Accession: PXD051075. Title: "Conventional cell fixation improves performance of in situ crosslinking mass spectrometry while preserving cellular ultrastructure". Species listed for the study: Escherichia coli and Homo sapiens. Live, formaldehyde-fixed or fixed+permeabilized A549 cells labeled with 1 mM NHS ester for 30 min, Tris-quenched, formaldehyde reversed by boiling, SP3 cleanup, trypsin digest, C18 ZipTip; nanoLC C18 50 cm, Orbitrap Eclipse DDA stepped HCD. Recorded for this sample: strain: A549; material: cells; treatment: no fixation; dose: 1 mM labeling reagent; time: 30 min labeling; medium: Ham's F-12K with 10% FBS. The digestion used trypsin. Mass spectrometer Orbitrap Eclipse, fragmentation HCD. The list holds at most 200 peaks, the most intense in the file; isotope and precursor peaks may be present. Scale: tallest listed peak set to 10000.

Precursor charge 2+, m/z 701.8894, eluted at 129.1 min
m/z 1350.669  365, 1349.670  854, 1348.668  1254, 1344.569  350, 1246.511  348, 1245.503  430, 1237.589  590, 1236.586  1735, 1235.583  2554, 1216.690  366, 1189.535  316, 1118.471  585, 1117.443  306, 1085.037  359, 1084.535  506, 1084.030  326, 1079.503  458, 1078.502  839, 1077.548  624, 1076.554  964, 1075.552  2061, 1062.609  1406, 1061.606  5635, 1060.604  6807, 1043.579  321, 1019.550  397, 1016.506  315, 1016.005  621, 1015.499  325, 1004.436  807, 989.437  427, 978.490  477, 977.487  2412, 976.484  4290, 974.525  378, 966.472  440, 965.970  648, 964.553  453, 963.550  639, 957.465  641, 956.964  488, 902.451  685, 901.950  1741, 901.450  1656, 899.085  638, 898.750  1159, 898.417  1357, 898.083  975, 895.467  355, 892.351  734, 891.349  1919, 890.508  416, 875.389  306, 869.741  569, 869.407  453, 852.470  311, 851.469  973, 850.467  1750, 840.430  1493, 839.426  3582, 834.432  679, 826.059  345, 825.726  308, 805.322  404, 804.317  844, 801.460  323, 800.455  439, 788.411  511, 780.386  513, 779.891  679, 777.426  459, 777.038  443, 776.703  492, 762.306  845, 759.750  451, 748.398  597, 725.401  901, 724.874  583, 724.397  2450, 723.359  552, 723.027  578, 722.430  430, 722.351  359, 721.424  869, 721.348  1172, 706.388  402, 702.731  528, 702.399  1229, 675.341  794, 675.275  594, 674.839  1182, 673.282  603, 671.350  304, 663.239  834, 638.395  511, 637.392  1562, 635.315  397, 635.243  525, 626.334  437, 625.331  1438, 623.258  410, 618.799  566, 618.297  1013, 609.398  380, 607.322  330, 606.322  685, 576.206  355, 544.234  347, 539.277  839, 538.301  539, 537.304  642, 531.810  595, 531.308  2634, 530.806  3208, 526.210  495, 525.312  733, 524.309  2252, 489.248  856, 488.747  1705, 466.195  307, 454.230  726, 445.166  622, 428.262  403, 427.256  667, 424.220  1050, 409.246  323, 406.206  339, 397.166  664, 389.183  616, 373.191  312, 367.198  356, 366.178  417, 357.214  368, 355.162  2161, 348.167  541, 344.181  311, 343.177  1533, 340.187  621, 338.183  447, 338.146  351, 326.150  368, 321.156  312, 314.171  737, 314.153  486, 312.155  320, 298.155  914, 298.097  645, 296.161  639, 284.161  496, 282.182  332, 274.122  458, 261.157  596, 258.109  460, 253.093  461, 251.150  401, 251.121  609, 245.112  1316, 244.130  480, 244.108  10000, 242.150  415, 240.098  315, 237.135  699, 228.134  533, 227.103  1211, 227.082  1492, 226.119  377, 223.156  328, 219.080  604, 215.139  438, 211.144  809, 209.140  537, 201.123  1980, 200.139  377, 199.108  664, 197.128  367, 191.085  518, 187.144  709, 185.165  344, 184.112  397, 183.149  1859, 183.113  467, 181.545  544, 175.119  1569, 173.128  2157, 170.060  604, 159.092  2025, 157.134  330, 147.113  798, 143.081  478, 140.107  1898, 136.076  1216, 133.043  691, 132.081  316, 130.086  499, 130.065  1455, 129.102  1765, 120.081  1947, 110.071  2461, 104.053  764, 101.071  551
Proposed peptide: WGVPIEK[+56.0262]IYNK
Confidence: fairly confident
Modifications: propionylation on K7
Theoretical neutral mass: 1401.7656 Da
Error: -1.0 ppm
Explained intensity: 31%
Bonds covered: 10 of 10
Taxon: Homo sapiens
Measured neutral mass: 1401.764 Da
Order not shown by the fragments: none
What each peak is:
| m/z | ion |
|---|---|
| 244.108 | b2 |
| 1060.604 | y8 |
| 1061.606 | y8 M+1 |
| 530.806 | y8++ |
| 531.308 | y8++ M+1 |
| 524.309 | internal PIEK[+56.0262] |
| 159.092 | W immonium |
| 129.102 | y1-H2O |
| 850.467 | y6 |
| 637.392 | internal PIEK[+56.0262]I |
| 343.177 | b3 |
| 1062.609 | y8 M+2 |
| 245.112 | b2 M+1 |
| 136.076 | Y immonium |
| 424.220 | y3 |
| 851.469 | y6 M+1 |
| 721.424 | y5 |
| 147.113 | y1 |
| 525.312 | internal PIEK[+56.0262] M+1 |
| 427.256 | internal IEK[+56.0262] |
| 537.304 | y4 |
| 963.550 | y7 |
| 340.187 | internal PIE |
| 261.157 | y2 |
| 531.810 | y8++ M+2 |
| 638.395 | internal PIEK[+56.0262]I M+1 |
| 130.086 | y1-NH3 |
| 244.130 | y2-NH3 |
| 964.553 | y7 M+1 |
| 800.455 | internal PIEK[+56.0262]IY |
| 722.430 | y5 M+1 |
| 428.262 | internal IEK[+56.0262] M+1 |
| 1216.690 | y10 |
| 406.206 | y3-H2O |
| 801.460 | internal PIEK[+56.0262]IY M+1 |
| 409.246 | internal IEK[+56.0262]-H2O |
| 1043.579 | y8-NH3 |
| 852.470 | y6 M+2 |
| 344.181 | b3 M+1 |